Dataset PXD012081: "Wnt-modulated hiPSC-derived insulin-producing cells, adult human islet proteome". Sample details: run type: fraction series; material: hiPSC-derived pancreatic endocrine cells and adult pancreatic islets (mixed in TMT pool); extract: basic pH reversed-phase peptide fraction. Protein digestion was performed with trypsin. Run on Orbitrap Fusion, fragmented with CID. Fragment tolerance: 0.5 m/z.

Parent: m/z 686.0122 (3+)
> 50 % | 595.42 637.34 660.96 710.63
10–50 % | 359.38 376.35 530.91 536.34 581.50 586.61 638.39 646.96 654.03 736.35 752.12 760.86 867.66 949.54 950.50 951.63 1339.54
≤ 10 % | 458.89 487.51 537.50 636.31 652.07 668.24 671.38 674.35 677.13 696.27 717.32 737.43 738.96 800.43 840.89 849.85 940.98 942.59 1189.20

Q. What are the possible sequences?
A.
1. (+229.16)-SREDAQGSEMVTC(+57.02)K(+229.16) (prob. 0.99)

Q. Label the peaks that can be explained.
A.
359.38 → b4++
376.35 → y1
458.89 → b6++
487.51 → b7++
530.91 → b8++
536.34 → y2
537.50 → y2 13C
595.42 → b9++
637.34 → y3
638.39 → y3 13C
652.07 → b10-H2O++
660.96 → b10++
710.63 → b11++
717.32 → b4
736.35 → y4
737.43 → y4 13C
752.12 → b12-H2O++
760.86 → b12++
840.89 → b13++
867.66 → y5
1339.54 → y10